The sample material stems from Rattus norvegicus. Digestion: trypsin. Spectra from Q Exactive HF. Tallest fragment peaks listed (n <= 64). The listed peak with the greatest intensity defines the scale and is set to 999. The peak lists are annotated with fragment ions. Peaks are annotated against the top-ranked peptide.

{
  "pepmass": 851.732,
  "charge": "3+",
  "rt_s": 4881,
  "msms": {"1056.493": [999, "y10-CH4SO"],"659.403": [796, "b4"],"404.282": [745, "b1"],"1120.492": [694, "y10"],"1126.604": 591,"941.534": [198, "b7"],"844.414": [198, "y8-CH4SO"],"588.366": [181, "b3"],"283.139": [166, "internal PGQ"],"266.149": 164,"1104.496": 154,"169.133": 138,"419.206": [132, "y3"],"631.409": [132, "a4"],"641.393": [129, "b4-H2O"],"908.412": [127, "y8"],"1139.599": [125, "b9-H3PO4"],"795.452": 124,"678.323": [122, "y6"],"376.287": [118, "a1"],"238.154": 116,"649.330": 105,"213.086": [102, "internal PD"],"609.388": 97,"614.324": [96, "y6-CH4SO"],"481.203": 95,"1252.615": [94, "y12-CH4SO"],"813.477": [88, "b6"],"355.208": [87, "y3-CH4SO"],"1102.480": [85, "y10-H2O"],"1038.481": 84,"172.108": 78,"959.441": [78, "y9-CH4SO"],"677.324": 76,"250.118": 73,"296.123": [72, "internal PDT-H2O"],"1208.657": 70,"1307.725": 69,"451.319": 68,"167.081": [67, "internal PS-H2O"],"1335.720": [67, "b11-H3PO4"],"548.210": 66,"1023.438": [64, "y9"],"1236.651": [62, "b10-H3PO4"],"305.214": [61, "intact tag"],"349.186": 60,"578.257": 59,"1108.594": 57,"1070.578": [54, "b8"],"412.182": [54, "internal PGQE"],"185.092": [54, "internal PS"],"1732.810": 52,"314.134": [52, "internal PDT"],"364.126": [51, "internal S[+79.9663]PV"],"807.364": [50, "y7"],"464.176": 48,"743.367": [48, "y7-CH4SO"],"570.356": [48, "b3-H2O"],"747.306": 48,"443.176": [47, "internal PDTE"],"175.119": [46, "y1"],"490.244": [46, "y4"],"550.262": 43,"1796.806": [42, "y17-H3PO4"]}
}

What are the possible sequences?
1. [+304.2071]-VPSAPGQES[+79.9663]PVPDTESTAPM[+15.9949]R, almost certain